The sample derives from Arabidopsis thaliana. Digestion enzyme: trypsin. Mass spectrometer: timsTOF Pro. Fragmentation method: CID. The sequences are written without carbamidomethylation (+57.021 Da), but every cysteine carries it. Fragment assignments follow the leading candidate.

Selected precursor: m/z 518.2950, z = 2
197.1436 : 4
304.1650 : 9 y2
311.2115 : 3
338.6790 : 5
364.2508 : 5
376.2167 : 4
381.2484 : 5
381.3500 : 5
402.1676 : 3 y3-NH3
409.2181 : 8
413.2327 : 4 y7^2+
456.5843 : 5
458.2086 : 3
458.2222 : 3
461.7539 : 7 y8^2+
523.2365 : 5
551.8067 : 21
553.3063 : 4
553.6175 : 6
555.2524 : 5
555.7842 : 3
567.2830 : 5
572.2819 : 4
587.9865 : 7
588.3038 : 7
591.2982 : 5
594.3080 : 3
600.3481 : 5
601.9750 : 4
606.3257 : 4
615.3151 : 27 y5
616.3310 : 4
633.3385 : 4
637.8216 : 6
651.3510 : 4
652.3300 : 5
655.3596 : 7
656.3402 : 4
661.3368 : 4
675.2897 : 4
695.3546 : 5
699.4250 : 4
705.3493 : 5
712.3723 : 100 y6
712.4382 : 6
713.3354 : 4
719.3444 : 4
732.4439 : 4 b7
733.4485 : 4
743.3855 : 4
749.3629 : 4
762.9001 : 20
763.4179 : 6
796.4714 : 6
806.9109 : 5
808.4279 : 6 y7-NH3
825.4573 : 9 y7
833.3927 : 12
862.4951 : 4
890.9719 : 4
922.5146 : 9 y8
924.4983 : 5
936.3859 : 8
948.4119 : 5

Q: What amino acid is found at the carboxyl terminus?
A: R, that is, arginine.

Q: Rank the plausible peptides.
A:
1. IPLPPVDER (0.99)

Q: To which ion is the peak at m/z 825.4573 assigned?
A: The identity of the m/z 825.4573 peak is y7: the last 7 residues (LPPVDER), charge 1+.

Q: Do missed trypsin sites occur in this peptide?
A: No missed cleavages.